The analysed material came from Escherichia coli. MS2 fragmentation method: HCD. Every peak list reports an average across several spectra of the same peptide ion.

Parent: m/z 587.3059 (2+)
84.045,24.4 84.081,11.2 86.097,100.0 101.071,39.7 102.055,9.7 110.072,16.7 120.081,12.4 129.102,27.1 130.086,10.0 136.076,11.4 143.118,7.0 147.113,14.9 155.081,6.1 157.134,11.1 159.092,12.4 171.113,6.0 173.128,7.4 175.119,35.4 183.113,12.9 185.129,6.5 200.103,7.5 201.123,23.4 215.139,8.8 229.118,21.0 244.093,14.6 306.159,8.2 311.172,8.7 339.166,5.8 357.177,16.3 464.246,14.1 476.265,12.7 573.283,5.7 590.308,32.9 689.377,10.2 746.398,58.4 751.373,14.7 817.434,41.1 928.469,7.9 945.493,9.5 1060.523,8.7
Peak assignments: y1 = 175.119; y2 = 306.159; y4 = 476.265; y5 = 590.308; y6 = 689.377; y7 = 746.398; y8 = 817.434; y9 = 945.493; y10 = 1060.523; b2 = 229.118; b3 = 357.177; y5-NH3 = 573.283; y9-NH3 = 928.469; b3-H2O = 339.166; a2 = 201.123; internal-GI-CO = 143.118; internal-GI = 171.113; internal-QA = 200.103; internal-DQ = 244.093; imm(Q-NH3) = 84.045; imm(L/I) = 86.097; imm(Q) = 101.071
Peptide call: LDQAGVNGIMR
Probability: 0.99
Theoretical neutral mass: 1172.5972 Da | Source protein: Aminodeoxychorismate lyase (pabC, P28305) | Residues: 192-202 | Species: Escherichia coli